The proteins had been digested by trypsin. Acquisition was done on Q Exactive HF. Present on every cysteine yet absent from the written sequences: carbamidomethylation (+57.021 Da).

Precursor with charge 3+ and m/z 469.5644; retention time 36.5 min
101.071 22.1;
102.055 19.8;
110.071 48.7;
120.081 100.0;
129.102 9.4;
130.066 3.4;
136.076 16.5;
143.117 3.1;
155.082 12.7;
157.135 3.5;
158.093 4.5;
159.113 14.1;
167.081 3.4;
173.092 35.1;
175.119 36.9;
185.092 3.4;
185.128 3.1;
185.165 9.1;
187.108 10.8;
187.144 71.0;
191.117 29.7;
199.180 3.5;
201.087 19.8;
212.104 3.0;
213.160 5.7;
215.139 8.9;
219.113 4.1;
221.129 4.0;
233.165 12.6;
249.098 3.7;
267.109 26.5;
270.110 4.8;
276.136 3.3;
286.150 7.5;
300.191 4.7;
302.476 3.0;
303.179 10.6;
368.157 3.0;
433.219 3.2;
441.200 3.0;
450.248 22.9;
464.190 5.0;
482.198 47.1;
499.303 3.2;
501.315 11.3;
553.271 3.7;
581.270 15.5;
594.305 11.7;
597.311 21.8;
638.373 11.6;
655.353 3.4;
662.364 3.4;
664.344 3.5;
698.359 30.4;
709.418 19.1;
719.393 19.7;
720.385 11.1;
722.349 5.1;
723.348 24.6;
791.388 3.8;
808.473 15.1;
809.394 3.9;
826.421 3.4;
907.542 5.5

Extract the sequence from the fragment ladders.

A neutral mass of 1405.671 Da follows from the precursor at m/z 469.5644 with charge 3+.

Beginning at water plus a proton (19.018), read the y ions from the C-terminus:
y1 175.119: +156.101 = R
y2 303.179: +128.060 = Q
y3 450.248: +147.069 = F
y4 597.311: +147.063 = F
y5 698.359: +101.048 = T
y6 826.421: +128.062 = Q
Last y ion to MH+: 580.26 = a gap of unknown composition

b series from the N-terminal end, starting value H+ (1.007):
b2 267.109: +266.102 = tentatively E + H, order unknown
b3 368.157: +101.048 = T
b4 482.198: +114.041 = N
b5 581.270: +99.072 = V

Combined: [gap 266.102]TNVQTFFQR. These steps give only the mass of each gap.

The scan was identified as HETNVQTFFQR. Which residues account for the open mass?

266.102: HE, 266.102 by calculation
The peptide's calculated mass is 1405.674 Da.

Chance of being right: 0.99
Peaks accounted for: Imm-Q (101.071) | Imm-E (102.055) | Imm-H (110.071) | Imm-F (120.081) | y1-NH3 (158.093) | y1 (175.119) | b2-H2O (249.098) | b2 (267.109) | FQ internal (276.136) | y2-NH3 (286.150) | y2 (303.179) | b3 (368.157) | y3-NH3 (433.219) | y3 (450.248) | b4-H2O (464.190) | b4 (482.198) | a5 (553.271) | b5 (581.270) | y4 (597.311) | y5 (698.359) | y6-NH3 (809.394) | y6 (826.421)